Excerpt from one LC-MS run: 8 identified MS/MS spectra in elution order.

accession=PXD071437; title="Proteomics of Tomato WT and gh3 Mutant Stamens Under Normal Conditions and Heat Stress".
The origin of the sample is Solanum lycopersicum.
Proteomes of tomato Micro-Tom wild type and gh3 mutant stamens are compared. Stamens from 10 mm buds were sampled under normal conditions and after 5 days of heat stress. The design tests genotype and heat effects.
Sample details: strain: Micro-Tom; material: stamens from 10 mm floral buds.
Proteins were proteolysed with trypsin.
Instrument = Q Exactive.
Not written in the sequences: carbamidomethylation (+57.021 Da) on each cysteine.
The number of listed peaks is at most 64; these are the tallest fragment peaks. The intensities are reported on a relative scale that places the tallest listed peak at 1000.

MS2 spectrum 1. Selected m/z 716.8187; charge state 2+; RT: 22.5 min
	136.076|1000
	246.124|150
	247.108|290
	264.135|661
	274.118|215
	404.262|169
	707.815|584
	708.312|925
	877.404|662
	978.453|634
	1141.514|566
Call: QYYTNDEDRTK
Estimated confidence: 90%
Also possible: none
Formula: C60H89N17O24
Precursor error: -2.6 ppm
Intensity explained: 92%
From protein: 2-oxoglutarate dehydrogenase, mitochondrial (LOC101259749, A0A3Q7HH10)
Precursor neutral mass: 1431.623 Da
Peaks accounted for:
	136.076|1000 imm. Y
	246.124|150 unassigned
	247.108|290 unassigned
	264.135|661 a2
	274.118|215 b2-18
	404.262|169 y3
	707.815|584 parent-18(2+)
	708.312|925 parent-17(2+)
	877.404|662 y7
	978.453|634 y8
	1141.514|566 y9

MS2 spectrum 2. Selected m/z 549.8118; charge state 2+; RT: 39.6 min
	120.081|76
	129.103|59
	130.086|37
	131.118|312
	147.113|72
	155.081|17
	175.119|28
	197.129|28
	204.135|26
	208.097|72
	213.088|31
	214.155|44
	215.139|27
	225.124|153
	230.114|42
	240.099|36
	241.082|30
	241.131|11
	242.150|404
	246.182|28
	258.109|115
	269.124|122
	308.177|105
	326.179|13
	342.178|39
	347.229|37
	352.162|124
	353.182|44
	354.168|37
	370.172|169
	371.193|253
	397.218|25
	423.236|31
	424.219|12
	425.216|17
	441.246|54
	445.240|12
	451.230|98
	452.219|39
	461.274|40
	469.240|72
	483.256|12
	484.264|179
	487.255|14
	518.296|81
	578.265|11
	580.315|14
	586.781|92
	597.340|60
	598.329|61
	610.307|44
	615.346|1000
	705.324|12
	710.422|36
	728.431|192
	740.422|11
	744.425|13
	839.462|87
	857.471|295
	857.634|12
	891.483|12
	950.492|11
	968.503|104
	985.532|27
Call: IQELPGNTVK
Estimated confidence: 99%
Also possible: none
Formula: C48H83N13O16
Precursor error: +0.9 ppm
Intensity explained: 74%
From protein: Alpha/beta hydrolase fold-3 domain-containing protein (LOC101244774, A0A3Q7GU85)
Precursor neutral mass: 1097.609 Da
Peaks accounted for:
	120.081|76 unassigned
	129.103|59 y1-18
	130.086|37 y1-17
	131.118|312 unassigned
	147.113|72 y1
	155.081|17 int. PG
	175.119|28 unassigned
	197.129|28 unassigned
	204.135|26 unassigned
	208.097|72 unassigned
	213.088|31 unassigned
	214.155|44 a2
	215.139|27 unassigned
	225.124|153 b2-17
	230.114|42 int. QE-28
	240.099|36 int. QE-18
	241.082|30 unassigned
	241.131|11 unassigned
	242.150|404 b2
	246.182|28 y2
	258.109|115 int. QE
	269.124|122 int. PGN
	308.177|105 y6(2+)
	326.179|13 unassigned
	342.178|39 unassigned
	347.229|37 y3
	352.162|124 unassigned
	353.182|44 b3-18
	354.168|37 b3-17
	370.172|169 int. PGNT
	371.193|253 b3
	397.218|25 unassigned
	423.236|31 unassigned
	424.219|12 unassigned
	425.216|17 unassigned
	441.246|54 unassigned
	445.240|12 unassigned
	451.230|98 unassigned
	452.219|39 unassigned
	461.274|40 y4
	469.240|72 int. PGNTV
	483.256|12 unassigned
	484.264|179 y9-18(2+)
	487.255|14 unassigned
	518.296|81 y5
	578.265|11 unassigned
	580.315|14 unassigned
	586.781|92 unassigned
	597.340|60 y6-18
	598.329|61 unassigned
	610.307|44 unassigned
	615.346|1000 y6
	705.324|12 unassigned
	710.422|36 y7-18
	728.431|192 y7
	740.422|11 unassigned
	744.425|13 unassigned
	839.462|87 y8-18
	857.471|295 y8
	857.634|12 unassigned
	891.483|12 unassigned
	950.492|11 unassigned
	968.503|104 y9-17
	985.532|27 y9

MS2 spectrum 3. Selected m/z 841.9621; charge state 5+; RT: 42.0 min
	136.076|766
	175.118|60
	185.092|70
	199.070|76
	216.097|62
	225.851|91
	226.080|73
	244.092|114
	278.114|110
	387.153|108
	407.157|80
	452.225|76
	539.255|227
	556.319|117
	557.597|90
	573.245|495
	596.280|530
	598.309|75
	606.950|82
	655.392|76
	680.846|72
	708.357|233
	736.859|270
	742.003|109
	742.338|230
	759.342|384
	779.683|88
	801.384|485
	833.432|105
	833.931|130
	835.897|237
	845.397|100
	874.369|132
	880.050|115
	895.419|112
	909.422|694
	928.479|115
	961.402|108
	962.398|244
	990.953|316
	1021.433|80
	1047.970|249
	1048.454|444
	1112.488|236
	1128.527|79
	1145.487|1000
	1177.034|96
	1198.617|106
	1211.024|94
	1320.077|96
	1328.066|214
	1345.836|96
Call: RKPGMNRPSGGGYGGESEYNEQSSEYNEPSSDYGSGYGR
Estimated confidence: 90%
Also possible: none
Formula: C174H253N53O68S
Precursor error: +1.2 ppm
Intensity explained: 75%
From protein: Uncharacterized protein (A0A3Q7F0R1)
Precursor neutral mass: 4204.774 Da
Peaks accounted for:
	136.076|766 imm. Y
	175.118|60 y1
	185.092|70 int. PS
	199.070|76 unassigned
	216.097|62 int. QS
	225.851|91 unassigned
	226.080|73 int. NE-18
	244.092|114 int. NE
	278.114|110 int. YN
	387.153|108 int. PSSD
	407.157|80 int. EYN
	452.225|76 y4
	539.255|227 y5
	556.319|117 unassigned
	557.597|90 unassigned
	573.245|495 y11(2+)
	596.280|530 y6
	598.309|75 b12(2+)
	606.950|82 unassigned
	655.392|76 unassigned
	680.846|72 unassigned
	708.357|233 b14(2+)
	736.859|270 b15(2+)
	742.003|109 b21(3+)
	742.338|230 b21(3+) 13C
	759.342|384 y7
	779.683|88 unassigned
	801.384|485 b16(2+)
	833.432|105 unassigned
	833.931|130 unassigned
	835.897|237 b17-18(2+)
	845.397|100 unassigned
	874.369|132 y8
	880.050|115 unassigned
	895.419|112 unassigned
	909.422|694 b18(2+)
	928.479|115 unassigned
	961.402|108 y9
	962.398|244 unassigned
	990.953|316 b19(2+)
	1021.433|80 unassigned
	1047.970|249 b20(2+)
	1048.454|444 unassigned
	1112.488|236 b21(2+)
	1128.527|79 unassigned
	1145.487|1000 y11
	1177.034|96 unassigned
	1198.617|106 unassigned
	1211.024|94 b23-18(2+)
	1320.077|96 unassigned
	1328.066|214 b25(2+)
	1345.836|96 unassigned
Another precursor seems to contribute: KLEDNGVGTDVPVANR (2+), giving y5 556.319, y6 655.392, y9 928.479, y12 1198.617

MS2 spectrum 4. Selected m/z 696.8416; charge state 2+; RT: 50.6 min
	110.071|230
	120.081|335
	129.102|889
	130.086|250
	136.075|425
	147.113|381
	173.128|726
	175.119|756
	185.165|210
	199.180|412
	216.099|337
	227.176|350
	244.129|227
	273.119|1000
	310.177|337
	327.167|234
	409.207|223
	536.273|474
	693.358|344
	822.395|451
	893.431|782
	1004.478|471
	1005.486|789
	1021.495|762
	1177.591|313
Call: TNGVQAEGINFDK
Estimated confidence: 99%
Also possible: none
Formula: C59H93N17O22
Precursor error: +0.4 ppm
Intensity explained: 58%
From protein: Fructokinase-2 (FRK2, Q42896)
Precursor neutral mass: 1391.669 Da
Peaks accounted for:
	110.071|230 unassigned
	120.081|335 imm. F
	129.102|889 y1-18
	130.086|250 y1-17
	136.075|425 unassigned
	147.113|381 y1
	173.128|726 unassigned
	175.119|756 unassigned
	185.165|210 unassigned
	199.180|412 unassigned
	216.099|337 b2
	227.176|350 unassigned
	244.129|227 y2-18
	273.119|1000 b3
	310.177|337 unassigned
	327.167|234 unassigned
	409.207|223 y3
	536.273|474 unassigned
	693.358|344 y6
	822.395|451 y7
	893.431|782 y8
	1004.478|471 y9-17
	1005.486|789 unassigned
	1021.495|762 y9
	1177.591|313 y11

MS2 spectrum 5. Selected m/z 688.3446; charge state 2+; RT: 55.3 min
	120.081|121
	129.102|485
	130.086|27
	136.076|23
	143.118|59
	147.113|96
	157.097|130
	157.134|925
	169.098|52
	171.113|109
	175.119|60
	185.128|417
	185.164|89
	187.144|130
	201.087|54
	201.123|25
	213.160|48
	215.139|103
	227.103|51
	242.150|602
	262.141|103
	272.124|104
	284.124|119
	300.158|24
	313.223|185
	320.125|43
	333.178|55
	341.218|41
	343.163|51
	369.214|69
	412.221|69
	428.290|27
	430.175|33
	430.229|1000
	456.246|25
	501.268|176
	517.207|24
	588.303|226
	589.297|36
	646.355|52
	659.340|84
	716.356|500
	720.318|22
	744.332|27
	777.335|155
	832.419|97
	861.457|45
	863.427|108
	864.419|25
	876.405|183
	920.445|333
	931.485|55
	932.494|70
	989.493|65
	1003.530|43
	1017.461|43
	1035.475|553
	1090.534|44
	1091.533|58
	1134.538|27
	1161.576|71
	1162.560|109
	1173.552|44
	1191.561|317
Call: AIGVDGFGASAPADK
Estimated confidence: 99%
Also possible: none
Formula: C60H94N16O21
Precursor error: -2.4 ppm
Intensity explained: 78%
From protein: transketolase (A0A3Q7IDX8)
Precursor neutral mass: 1374.675 Da
Peaks accounted for:
	120.081|121 imm. F
	129.102|485 y1-18
	130.086|27 y1-17
	136.076|23 unassigned
	143.118|59 int. IG-28
	147.113|96 y1
	157.097|130 int. GV
	157.134|925 a2
	169.098|52 int. AP
	171.113|109 int. IG
	175.119|60 unassigned
	185.128|417 b2
	185.164|89 unassigned
	187.144|130 unassigned
	201.087|54 unassigned
	201.123|25 unassigned
	213.160|48 unassigned
	215.139|103 unassigned
	227.103|51 unassigned
	242.150|602 b3
	262.141|103 y2
	272.124|104 int. GVD
	284.124|119 int. PAD
	300.158|24 unassigned
	313.223|185 a4
	320.125|43 int. DGF
	333.178|55 y3
	341.218|41 b4
	343.163|51 unassigned
	369.214|69 unassigned
	412.221|69 y4-18
	428.290|27 unassigned
	430.175|33 unassigned
	430.229|1000 y4
	456.246|25 b5
	501.268|176 y5
	517.207|24 unassigned
	588.303|226 y6
	589.297|36 unassigned
	646.355|52 unassigned
	659.340|84 y7
	716.356|500 y8
	720.318|22 unassigned
	744.332|27 unassigned
	777.335|155 unassigned
	832.419|97 unassigned
	861.457|45 unassigned
	863.427|108 y9
	864.419|25 unassigned
	876.405|183 unassigned
	920.445|333 y10
	931.485|55 unassigned
	932.494|70 unassigned
	989.493|65 unassigned
	1003.530|43 unassigned
	1017.461|43 y11-18
	1035.475|553 y11
	1090.534|44 unassigned
	1091.533|58 unassigned
	1134.538|27 y12
	1161.576|71 unassigned
	1162.560|109 unassigned
	1173.552|44 y13-18
	1191.561|317 y13

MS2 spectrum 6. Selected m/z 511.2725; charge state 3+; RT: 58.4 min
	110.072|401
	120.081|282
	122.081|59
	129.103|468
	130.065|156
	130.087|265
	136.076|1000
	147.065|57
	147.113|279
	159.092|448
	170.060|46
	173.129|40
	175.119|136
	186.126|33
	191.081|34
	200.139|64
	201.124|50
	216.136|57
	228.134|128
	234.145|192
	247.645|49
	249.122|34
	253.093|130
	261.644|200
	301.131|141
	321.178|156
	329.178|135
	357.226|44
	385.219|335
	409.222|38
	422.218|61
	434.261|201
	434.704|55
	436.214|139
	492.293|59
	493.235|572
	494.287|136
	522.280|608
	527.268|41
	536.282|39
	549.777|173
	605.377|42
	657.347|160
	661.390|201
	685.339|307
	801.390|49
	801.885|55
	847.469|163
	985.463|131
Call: RVEHYWNILSSK
Estimated confidence: 99%
Also possible: none
Formula: C70H106N20O19
Precursor error: +0.9 ppm
Intensity explained: 85%
From protein: Methyltransferase (LOC104649397, A0A3Q7I7C2)
Precursor neutral mass: 1530.796 Da
Peaks accounted for:
	110.072|401 imm. H
	120.081|282 b2-17(2+)
	122.081|59 unassigned
	129.103|468 y1-18
	130.065|156 unassigned
	130.087|265 y1-17
	136.076|1000 imm. Y
	147.065|57 unassigned
	147.113|279 y1
	159.092|448 imm. W
	170.060|46 unassigned
	173.129|40 int. LS-28
	175.119|136 unassigned
	186.126|33 unassigned
	191.081|34 unassigned
	200.139|64 int. NI-28
	201.124|50 int. LS
	216.136|57 y2-18
	228.134|128 int. NI
	234.145|192 y2
	247.645|49 unassigned
	249.122|34 unassigned
	253.093|130 unassigned
	261.644|200 b4(2+)
	301.131|141 int. HY
	321.178|156 y3
	329.178|135 unassigned
	357.226|44 a3
	385.219|335 b3
	409.222|38 unassigned
	422.218|61 unassigned
	434.261|201 y4
	434.704|55 unassigned
	436.214|139 b6(2+)
	492.293|59 unassigned
	493.235|572 b7(2+)
	494.287|136 a4
	522.280|608 b4
	527.268|41 unassigned
	536.282|39 unassigned
	549.777|173 b8(2+)
	605.377|42 unassigned
	657.347|160 a5
	661.390|201 y6
	685.339|307 b5
	801.390|49 unassigned
	801.885|55 unassigned
	847.469|163 y7
	985.463|131 b7

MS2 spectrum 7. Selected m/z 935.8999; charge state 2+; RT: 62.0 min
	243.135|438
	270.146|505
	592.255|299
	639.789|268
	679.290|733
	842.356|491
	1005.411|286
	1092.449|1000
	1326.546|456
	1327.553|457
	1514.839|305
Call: SSLEQSFSYYSADDGSK
Estimated confidence: 90%
Also possible: none
Formula: C80H115N19O33
Precursor error: -2.8 ppm
Intensity explained: 89%
Precursor neutral mass: 1869.785 Da
Peaks accounted for:
	243.135|438 int. LE
	270.146|505 b3-18
	592.255|299 y6
	639.789|268 unassigned
	679.290|733 y7
	842.356|491 y8
	1005.411|286 y9
	1092.449|1000 y10
	1326.546|456 y12
	1327.553|457 y12 13C
	1514.839|305 unassigned

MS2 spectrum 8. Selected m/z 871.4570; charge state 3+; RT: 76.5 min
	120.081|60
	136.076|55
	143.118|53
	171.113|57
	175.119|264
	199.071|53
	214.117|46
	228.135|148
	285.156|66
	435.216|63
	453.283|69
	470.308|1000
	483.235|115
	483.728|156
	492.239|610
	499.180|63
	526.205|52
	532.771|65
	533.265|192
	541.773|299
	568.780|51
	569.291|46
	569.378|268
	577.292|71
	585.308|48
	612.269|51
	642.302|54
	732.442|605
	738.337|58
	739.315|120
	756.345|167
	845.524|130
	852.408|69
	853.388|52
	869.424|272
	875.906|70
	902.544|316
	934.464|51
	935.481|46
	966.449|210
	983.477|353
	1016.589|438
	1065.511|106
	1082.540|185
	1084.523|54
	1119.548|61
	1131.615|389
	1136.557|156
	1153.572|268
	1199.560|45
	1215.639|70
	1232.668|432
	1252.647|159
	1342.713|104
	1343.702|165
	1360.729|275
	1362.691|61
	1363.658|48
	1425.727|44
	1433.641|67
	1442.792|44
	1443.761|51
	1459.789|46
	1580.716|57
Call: QYHNVNINVAVQTDNGLYVPVVR
Estimated confidence: 99%
Also possible: none
Formula: C116H182N34O35
Precursor error: -0.6 ppm
Intensity explained: 91%
From protein: Acetyltransferase component of pyruvate dehydrogenase complex (LOC101244498, A0A3Q7H441)
Precursor neutral mass: 2611.349 Da
Peaks accounted for:
	120.081|60 unassigned
	136.076|55 imm. Y
	143.118|53 int. VA-28
	171.113|57 int. VA
	175.119|264 y1
	199.071|53 unassigned
	214.117|46 int. NV
	228.135|148 int. NI
	285.156|66 int. NVA
	435.216|63 b7(2+)
	453.283|69 y4-17
	470.308|1000 y4
	483.235|115 b8-18(2+)
	483.728|156 b8-17(2+)
	492.239|610 b8(2+)
	499.180|63 unassigned
	526.205|52 b4-17
	532.771|65 b9-18(2+)
	533.265|192 b9-17(2+)
	541.773|299 b9(2+)
	568.780|51 b10-17(2+)
	569.291|46 unassigned
	569.378|268 y5
	577.292|71 b10(2+)
	585.308|48 unassigned
	612.269|51 unassigned
	642.302|54 b5
	732.442|605 y6
	738.337|58 b6-18
	739.315|120 b6-17
	756.345|167 b6
	845.524|130 y7
	852.408|69 b7-17
	853.388|52 unassigned
	869.424|272 b7
	875.906|70 b16-17(2+)
	902.544|316 y8
	934.464|51 unassigned
	935.481|46 unassigned
	966.449|210 b8-17
	983.477|353 b8
	1016.589|438 y9
	1065.511|106 b9-17
	1082.540|185 b9
	1084.523|54 unassigned
	1119.548|61 unassigned
	1131.615|389 y10
	1136.557|156 b10-17
	1153.572|268 b10
	1199.560|45 unassigned
	1215.639|70 y11-17
	1232.668|432 y11
	1252.647|159 b11
	1342.713|104 y12-18
	1343.702|165 y12-17
	1360.729|275 y12
	1362.691|61 b12-18
	1363.658|48 unassigned
	1425.727|44 unassigned
	1433.641|67 unassigned
	1442.792|44 unassigned
	1443.761|51 unassigned
	1459.789|46 y13
	1580.716|57 unassigned